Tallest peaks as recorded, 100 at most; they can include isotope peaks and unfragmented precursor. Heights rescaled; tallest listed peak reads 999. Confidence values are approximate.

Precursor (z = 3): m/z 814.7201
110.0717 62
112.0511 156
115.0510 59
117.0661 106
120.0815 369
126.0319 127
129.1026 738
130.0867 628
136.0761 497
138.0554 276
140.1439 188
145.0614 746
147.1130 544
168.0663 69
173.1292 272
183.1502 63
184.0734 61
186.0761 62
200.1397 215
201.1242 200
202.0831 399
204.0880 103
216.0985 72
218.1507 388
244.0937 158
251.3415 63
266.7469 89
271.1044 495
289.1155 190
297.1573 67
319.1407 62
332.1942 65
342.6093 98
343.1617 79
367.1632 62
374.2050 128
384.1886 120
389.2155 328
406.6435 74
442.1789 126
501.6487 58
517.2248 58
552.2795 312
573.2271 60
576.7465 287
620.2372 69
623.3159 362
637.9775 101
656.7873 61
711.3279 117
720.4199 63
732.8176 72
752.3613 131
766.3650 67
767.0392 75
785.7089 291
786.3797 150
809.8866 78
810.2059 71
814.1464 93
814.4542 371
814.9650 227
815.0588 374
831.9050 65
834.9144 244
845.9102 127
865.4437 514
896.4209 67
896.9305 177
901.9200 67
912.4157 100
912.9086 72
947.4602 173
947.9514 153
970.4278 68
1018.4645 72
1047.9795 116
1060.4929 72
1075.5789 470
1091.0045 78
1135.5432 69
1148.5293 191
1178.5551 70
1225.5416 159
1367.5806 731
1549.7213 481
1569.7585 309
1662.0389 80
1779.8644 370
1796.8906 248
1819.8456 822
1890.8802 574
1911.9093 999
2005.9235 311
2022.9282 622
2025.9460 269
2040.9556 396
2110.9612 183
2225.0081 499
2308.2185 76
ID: unknown

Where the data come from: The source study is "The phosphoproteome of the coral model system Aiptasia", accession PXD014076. The sample material stems from Exaiptasia diaphana. Sample conditions: material: whole anemones; extract: TiO2 phosphopeptide enrichment after high pH fractionation. Proteins were subjected to digestion with trypsin. Fragment m/z values are singly charged equivalents where a charge could be assigned, and as recorded otherwise.